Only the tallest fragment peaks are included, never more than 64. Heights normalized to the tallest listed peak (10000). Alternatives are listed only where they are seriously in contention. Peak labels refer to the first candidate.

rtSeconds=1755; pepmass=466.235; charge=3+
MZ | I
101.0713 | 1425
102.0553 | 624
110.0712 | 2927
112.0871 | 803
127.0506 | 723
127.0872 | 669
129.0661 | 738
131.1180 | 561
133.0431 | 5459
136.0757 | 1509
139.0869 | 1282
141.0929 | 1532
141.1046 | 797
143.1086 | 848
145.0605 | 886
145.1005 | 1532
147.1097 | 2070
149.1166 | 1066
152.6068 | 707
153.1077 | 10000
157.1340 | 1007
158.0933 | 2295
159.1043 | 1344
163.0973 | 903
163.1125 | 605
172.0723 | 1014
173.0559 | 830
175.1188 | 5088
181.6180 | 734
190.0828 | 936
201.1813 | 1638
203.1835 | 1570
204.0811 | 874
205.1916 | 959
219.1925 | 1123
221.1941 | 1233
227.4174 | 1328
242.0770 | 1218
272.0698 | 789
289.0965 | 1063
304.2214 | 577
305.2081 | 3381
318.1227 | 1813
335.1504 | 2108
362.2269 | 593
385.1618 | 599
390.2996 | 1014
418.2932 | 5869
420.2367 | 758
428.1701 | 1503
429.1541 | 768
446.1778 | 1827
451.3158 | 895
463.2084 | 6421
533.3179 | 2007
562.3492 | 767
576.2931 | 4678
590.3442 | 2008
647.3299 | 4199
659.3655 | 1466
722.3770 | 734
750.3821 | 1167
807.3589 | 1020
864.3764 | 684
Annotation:
101.0713  immonium Q
112.0871  immonium R-NH3
133.0431  immonium C(cam)
158.0933  y_1-NH3
175.1188  y_1
289.0965  internal GC(+57.02)A
318.1227  y_2-NH3
335.1504  y_2
390.2996  a_1
418.2932  b_1
446.1778  y_3-NH3
463.2084  y_3
533.3179  b_2
562.3492  a_3
576.2931  y_4
590.3442  b_3
647.3299  y_5
722.3770  a_4
750.3821  b_4
807.3589  y_6
864.3764  y_7
Call: (+304.21)-IN(+0.98)GC(+57.02)AIQC(+57.02)R (99%)
Molecular formula: C49[13C]7H97N18[15N]O18S2 | Calculated monoisotopic mass: 1395.6906 Da | Backbone bonds with an ion: 8 of 8 | Precursor neutral mass: 1395.683 Da

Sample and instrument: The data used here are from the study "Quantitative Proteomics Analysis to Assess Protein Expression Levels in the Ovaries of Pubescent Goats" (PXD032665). Sample origin: Capra hircus. Digestion protease: trypsin. Measured on Q Exactive HF.